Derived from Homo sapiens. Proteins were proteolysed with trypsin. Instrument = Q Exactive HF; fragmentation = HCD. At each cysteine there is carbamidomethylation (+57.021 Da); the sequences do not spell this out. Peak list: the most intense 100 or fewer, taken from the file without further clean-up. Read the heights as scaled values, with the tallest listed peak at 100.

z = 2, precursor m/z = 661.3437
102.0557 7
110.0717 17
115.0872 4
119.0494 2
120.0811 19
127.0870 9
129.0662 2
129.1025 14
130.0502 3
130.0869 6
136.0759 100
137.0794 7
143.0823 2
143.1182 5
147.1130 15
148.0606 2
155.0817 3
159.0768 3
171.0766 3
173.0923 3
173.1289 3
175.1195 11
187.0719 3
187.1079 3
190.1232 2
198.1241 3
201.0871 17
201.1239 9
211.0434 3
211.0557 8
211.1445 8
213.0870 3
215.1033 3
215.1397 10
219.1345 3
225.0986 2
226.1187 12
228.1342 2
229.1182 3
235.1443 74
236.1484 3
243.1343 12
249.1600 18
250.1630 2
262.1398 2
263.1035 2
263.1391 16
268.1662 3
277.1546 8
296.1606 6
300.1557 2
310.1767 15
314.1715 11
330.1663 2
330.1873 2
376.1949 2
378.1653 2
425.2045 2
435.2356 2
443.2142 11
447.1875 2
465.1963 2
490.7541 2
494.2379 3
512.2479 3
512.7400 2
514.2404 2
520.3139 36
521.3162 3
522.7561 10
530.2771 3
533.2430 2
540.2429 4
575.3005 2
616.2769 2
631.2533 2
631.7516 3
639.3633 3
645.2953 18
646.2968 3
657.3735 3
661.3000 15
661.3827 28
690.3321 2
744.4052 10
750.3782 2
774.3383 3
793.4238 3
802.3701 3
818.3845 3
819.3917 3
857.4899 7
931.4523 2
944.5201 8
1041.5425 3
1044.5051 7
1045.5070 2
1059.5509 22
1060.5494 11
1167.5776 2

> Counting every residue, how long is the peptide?
11 amino acid residues.

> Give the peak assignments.
  136.0759 Imm-Y
  235.1443 a2
  520.3139 y4
  1059.5509 y9
  249.1600 internal LY-CO
  110.0717 Imm-H
  263.1391 b2
  147.1130 y1
  310.1767 y2
  129.1025 y1-H2O
  1060.5494 y9 isotope
  744.4052 y6
  201.1239 internal SI
  277.1546 internal LY
  944.5201 y8
  211.1445 internal PL
  137.0794 Imm-Y isotope
  857.4899 y7
  130.0869 y1-NH3
  187.1079 internal VD-CO
  173.1289 internal SI-CO
  236.1484 a2 isotope
  215.1033 internal VD
  530.2771 y9^2
  657.3735 y5
  1041.5425 y9-H2O
  802.3701 b7
  521.3162 y4 isotope
  447.1875 b4-H2O
  378.1653 b3
  465.1963 b4
  435.2356 internal ISHP
  225.0986 internal SH
  250.1630 internal LY-CO isotope

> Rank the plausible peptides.
YVDSISHPLYK (confidence 0.99)